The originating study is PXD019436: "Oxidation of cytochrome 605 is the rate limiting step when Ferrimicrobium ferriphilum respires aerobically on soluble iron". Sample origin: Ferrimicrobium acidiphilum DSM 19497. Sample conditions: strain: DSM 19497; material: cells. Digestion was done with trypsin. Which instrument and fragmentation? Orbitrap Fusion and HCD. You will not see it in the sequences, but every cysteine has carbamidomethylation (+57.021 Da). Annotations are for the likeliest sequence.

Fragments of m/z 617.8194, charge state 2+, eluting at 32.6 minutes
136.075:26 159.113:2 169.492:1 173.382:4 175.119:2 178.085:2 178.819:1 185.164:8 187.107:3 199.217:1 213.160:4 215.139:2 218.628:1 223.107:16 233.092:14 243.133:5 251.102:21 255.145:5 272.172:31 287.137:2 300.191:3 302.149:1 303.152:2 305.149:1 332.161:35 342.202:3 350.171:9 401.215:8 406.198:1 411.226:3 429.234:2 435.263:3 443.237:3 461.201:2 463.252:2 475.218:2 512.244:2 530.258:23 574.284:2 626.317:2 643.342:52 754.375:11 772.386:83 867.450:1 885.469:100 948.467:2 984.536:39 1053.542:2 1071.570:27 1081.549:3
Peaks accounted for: 885.47 -> y7; 772.39 -> y6; 643.34 -> y5; 984.54 -> y8; 332.16 -> b3-H2O; 272.17 -> y2; 1071.57 -> y9; 136.08 -> Y immonium; 530.26 -> y4; 251.10 -> b2; 223.11 -> a2; 233.09 -> b2-H2O; 754.38 -> y6-H2O; 350.17 -> b3; 401.22 -> y3; 185.16 -> int(VL-CO); 255.15 -> y2-NH3; 243.13 -> int(LE); 213.16 -> int(VL); 187.11 -> int(SV); 300.19 -> int(SVL); 443.24 -> y7++; 435.26 -> a4; 342.20 -> int(VLE); 159.11 -> int(SV-CO); 463.25 -> b4; 175.12 -> y1; 429.23 -> int(SVLE); 215.14 -> int(LE-CO); 512.24 -> y4-H2O; 626.32 -> y5-NH3; 574.28 -> b5-H2O; 867.45 -> y7-H2O
Match: YSVLELEEPR
Probability: 99%
Mods: none
Formula: C55H87N13O19
Theoretical neutral mass: 1233.6241 Da
Mass error: +0.1 ppm
Matched intensity: 94%
Bond coverage: 9 of 9
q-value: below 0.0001
Protein: Adenosylcobinamide kinase (cobP, A0A0D8FUV9)
Residues whose order the peaks leave open: none